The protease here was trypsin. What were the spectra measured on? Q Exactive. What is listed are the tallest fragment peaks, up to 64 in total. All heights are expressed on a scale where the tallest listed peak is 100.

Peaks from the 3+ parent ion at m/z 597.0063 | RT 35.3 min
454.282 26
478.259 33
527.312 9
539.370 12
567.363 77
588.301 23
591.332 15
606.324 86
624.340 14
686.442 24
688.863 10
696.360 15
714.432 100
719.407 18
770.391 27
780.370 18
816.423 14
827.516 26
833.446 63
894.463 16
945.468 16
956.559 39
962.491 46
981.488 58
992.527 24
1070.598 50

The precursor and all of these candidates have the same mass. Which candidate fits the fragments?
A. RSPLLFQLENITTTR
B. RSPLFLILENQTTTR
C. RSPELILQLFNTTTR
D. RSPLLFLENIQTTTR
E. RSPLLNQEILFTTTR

Choose D, RSPLLFLENIQTTTR. b and y ions with a match: 4 for A, 6 for B, 1 for C, 11 for D and 3 for E.

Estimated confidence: 0.99
Ion assignments:
454.282  b4
478.259  y4
539.370  a5
567.363  b5
591.332  p-NH3+++
606.324  y5
714.432  b6
719.407  y6
816.423  y7-NH3
827.516  b7
833.446  y7
945.468  y8-NH3
956.559  b8
962.491  y8
1070.598  b9